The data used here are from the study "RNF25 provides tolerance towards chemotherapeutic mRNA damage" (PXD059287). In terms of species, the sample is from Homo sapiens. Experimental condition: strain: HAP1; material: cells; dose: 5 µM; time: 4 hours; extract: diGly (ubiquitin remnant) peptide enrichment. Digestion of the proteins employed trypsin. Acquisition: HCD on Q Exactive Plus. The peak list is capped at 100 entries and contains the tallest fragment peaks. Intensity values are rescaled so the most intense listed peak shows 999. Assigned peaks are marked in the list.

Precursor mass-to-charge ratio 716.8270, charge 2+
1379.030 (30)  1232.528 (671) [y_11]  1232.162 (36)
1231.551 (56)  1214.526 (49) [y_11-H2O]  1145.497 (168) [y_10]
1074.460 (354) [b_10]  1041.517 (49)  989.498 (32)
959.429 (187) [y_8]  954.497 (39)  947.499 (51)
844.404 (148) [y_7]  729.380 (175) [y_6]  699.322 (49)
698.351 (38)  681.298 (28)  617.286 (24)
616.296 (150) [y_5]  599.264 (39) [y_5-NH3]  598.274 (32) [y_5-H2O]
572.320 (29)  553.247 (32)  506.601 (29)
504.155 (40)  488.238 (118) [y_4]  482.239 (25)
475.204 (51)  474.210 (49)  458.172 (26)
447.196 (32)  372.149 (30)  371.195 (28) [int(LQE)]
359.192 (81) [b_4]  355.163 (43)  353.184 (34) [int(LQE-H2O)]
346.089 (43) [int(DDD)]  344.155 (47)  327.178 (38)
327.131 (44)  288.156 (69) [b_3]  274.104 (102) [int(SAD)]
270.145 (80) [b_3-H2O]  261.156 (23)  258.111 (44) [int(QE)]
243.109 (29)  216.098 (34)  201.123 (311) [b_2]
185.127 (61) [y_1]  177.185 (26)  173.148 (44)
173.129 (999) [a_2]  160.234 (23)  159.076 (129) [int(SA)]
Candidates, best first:
1) SISADDDLQESSR(+10.01) (0.99)
Formula: C49[13C]6H91N13[15N]4O27; Precursor error: +2.9 ppm; Intensity explained: 78%; Backbone bonds with an ion: 10 of 12; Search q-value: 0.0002; Taxon: Homo sapiens; Residues the ladder does not order: S1-I2